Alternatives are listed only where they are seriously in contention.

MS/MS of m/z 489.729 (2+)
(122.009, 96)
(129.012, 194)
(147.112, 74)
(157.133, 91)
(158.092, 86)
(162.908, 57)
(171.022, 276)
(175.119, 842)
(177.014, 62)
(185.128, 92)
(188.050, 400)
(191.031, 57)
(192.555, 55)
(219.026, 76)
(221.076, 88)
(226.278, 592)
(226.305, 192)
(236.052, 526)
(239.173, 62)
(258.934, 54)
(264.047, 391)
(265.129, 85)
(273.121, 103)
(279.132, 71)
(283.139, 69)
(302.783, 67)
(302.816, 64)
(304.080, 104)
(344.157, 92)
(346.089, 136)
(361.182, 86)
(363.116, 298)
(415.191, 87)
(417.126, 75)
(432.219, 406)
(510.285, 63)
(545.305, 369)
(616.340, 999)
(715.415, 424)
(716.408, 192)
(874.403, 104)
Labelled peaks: 175.119 y1 +R, 361.182 y3 +AD, 432.219 y4 +A, 545.305 y5 +I, 616.340 y6 +A, 715.415 y7 +V, 264.047 b2 +NC(+45.99), 363.116 b3 +V, 158.092 y1-NH3, 273.121 y2-NH3, 344.157 y3-NH3, 415.191 y4-NH3, 346.089 b3-NH3, 417.126 b4-NH3, 236.052 a2, 157.133 int. AI-CO, 185.128 int. AI
Possible sequences:
#1 NC(+45.99)VAIAADR [99%]
PTMs: methylthio (MMTS) blocking on C2; Calculated monoisotopic mass: 977.4423 Da; Matched intensity: 62%; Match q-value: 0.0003; Protein: Proteasome subunit beta type-3 (PSMB3, P49720); Position in protein: 18-26; Stretches of unproven order: N1-C2, A7-D8

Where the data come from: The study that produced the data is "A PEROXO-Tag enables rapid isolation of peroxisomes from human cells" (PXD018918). Sample origin: Homo sapiens. The sample: strain: HEK293T; material: whole-cell lysate; extract: none (whole-cell digest); pool: Control-PEROXO and HA-PEROXO cells combined, high pH fractionated. Protease for the digest: trypsin. MS used: Q Exactive HF-X.